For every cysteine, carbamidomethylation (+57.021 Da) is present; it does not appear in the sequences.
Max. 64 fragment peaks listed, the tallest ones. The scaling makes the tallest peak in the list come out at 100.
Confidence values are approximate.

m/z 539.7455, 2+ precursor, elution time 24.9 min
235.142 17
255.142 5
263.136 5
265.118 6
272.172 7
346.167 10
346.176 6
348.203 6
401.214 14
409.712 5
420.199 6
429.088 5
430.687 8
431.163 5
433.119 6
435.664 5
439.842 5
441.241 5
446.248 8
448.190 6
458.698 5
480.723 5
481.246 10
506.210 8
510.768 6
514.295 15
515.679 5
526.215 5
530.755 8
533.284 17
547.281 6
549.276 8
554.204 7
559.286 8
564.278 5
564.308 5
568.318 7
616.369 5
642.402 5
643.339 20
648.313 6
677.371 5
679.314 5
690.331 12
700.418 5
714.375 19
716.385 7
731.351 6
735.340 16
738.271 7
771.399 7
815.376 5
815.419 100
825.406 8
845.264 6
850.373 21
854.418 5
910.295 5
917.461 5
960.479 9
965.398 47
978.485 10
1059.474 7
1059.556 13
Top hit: IDDSDLNMR
Confidence in the match: 0.99
Mods: none
Chemical formula: C42H71N13O18S
Mass error: +0.3 ppm
Measured neutral mass: 1077.476 Da
Stretches of unproven order: N7-R9
Fragment ions: 420.20 (y(3)) | 533.28 (y(4)) | 648.31 (y(5)) | 735.34 (y(6)) | 850.37 (y(7)) | 965.40 (y(8))
Probable second peptide in the scan: VYTAEIEPR, 2+, precursor 539.28. Ions: 263.14 (b(2)) | 272.17 (y(2)) | 401.21 (y(3)) | 514.30 (y(4)) | 643.34 (y(5)) | 714.38 (y(6)) | 815.42 (y(7)) | 978.49 (y(8))

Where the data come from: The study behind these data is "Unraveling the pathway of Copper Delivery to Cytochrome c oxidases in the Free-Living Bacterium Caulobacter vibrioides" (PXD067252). The specimen is from Caulobacter vibrioides NA1000. Proteolytic enzyme: trypsin. The peptides were measured on timsTOF Pro.